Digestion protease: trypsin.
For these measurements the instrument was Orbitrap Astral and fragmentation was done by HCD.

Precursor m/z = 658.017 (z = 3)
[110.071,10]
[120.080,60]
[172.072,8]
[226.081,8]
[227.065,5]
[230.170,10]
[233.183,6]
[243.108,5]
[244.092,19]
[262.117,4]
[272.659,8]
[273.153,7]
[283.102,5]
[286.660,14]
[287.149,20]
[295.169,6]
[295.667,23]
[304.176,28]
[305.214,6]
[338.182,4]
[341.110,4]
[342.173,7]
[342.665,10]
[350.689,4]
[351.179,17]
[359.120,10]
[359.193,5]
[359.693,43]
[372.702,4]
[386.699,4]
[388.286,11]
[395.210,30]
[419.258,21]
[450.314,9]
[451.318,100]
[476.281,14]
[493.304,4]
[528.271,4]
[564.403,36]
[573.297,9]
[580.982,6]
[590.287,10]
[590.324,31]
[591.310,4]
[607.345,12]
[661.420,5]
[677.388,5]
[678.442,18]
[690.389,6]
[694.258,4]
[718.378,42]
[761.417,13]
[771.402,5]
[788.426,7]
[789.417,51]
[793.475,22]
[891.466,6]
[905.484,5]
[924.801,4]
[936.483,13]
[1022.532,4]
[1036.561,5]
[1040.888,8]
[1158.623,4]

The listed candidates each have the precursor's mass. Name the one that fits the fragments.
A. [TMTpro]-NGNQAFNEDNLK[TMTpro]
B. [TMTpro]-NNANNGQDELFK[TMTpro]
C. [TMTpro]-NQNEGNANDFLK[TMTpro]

It is A, [TMTpro]-NGNQAFNEDNLK[TMTpro].

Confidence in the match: very high
Fragment matches:
ion	m/z
y1	451.318
y2	564.403
y3	678.442
y4	793.475
y6	1036.561
b1	419.258
b2	476.281
b3	590.324
b4	718.378
b5	789.417
b6	936.483
y3-NH3	661.420
y5-NH3	905.484
b3-NH3	573.297
b5-H2O	771.402
a4	690.389
a5	761.417
internal GN	172.072
internal NE-H2O	226.081
internal NQ	243.108
internal NE	244.092
internal FN	262.117
internal NED-H2O	341.110
internal NED	359.120
Imm-F	120.080
tag ion	305.214